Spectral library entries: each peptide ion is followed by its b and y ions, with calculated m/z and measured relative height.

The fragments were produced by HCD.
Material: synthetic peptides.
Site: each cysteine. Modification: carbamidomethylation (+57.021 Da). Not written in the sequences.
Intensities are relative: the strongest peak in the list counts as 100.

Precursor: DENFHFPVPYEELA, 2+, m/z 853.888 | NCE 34
203.139 36 y2
245.077 8 b2
332.182 2 y3
359.120 7 b3
444.188 3 b7²⁺
461.224 2 y4
493.722 4 b8²⁺
506.188 5 b4
542.248 21 b9²⁺
623.780 7 b10²⁺
624.288 3 y5
643.247 52 b5
688.301 10 b11²⁺
721.340 21 y6
752.823 4 b12²⁺
790.315 83 b6
887.368 13 b7
986.437 100 b8
1083.489 2 b9
1246.553 7 b10
1375.595 6 b11
1504.638 5 b12

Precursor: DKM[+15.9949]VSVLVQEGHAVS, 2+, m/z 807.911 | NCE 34
106.050 11 y1
244.129 100 b2
391.165 38 b3
413.214 14 y4
470.236 14 y5
490.233 46 b4
577.265 22 b5
599.278 19 y6
670.337 32 b12²⁺
676.333 27 b6
705.856 30 b13²⁺
727.337 14 y7
755.390 11 b14²⁺
826.405 30 y8
939.489 41 y9
1038.558 16 y10
1125.590 32 y11
1224.658 14 y12

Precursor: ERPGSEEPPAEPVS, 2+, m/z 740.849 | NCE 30
205.118 7 y2
286.151 11 b2
302.171 85 y3
393.175 1 b7²⁺
431.214 4 y4
441.701 10 b8²⁺
490.228 9 b9²⁺
525.746 9 b10²⁺
527.257 1 b5
590.267 15 b11²⁺
599.304 3 y6
638.794 14 b12²⁺
656.300 7 b6
688.328 8 b13²⁺
696.356 22 y7
785.342 51 b7
882.395 8 b8
1050.485 16 b10
1179.528 100 b11
1195.548 2 y12

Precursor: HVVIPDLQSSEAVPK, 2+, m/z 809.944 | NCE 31
147.113 6 y1
237.135 100 b2
244.166 66 y2
336.203 76 b3
343.234 4 y3
387.729 5 b7²⁺
414.271 5 y4
449.287 54 b4
451.758 6 b8²⁺
495.274 4 b9²⁺
543.314 2 y5
585.804 5 y11²⁺
603.312 1 b11²⁺
630.346 3 y6
638.830 1 b12²⁺
661.367 8 b6
717.378 5 y7
774.451 6 b7
845.436 2 y8
902.509 7 b8
958.520 6 y9
989.541 3 b9
1073.547 2 y10
1170.600 57 y11
1205.616 3 b11
1276.653 12 b12
1283.684 11 y12
1375.722 15 b13
1382.753 28 y13
1481.821 3 y14

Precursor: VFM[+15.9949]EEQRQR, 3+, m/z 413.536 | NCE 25
175.119 1 y1
247.144 6 b2
294.172 5 y4²⁺
358.694 2 y5²⁺
423.215 13 y6²⁺
496.733 79 y7²⁺
570.267 100 y8²⁺

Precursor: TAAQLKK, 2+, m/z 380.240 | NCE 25
147.113 11 y1
173.092 44 b2
244.129 4 b3
275.208 7 y2
294.197 12 y5²⁺
329.716 18 y6²⁺
372.188 4 b4
388.292 9 y3
485.272 4 b5
516.350 11 y4
587.388 100 y5
613.367 1 b6
658.425 22 y6

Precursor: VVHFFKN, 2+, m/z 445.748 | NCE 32
133.061 100 y1
199.144 21 b2
261.156 41 y2
336.203 92 b3
346.679 78 y5²⁺
396.214 16 y6²⁺
408.224 37 y3
483.271 25 b4
555.293 33 y4
692.352 44 y5

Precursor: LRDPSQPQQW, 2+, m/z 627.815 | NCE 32
205.097 9 y1
270.192 5 b2
333.156 11 y2
349.185 2 b6²⁺
385.219 7 b3
397.711 3 b7²⁺
461.741 2 b8²⁺
525.770 4 b9²⁺
558.267 19 y4
569.304 9 b5
697.363 100 b6
794.416 1 b7
922.474 34 b8
1050.533 15 b9

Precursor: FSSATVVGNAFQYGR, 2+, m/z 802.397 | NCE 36
175.119 12 y1
232.140 11 y2
235.108 12 b2
322.140 4 b3
393.177 3 b4
395.204 13 y3
428.209 9 y7²⁺
494.225 3 b5
523.262 9 y4
593.293 2 b6
670.331 15 y5
741.368 13 y6
855.411 15 y7
912.432 100 y8
1011.501 94 y9
1110.569 35 y10
1211.617 28 y11
1282.654 7 y12
1369.686 6 y13
1456.718 2 y14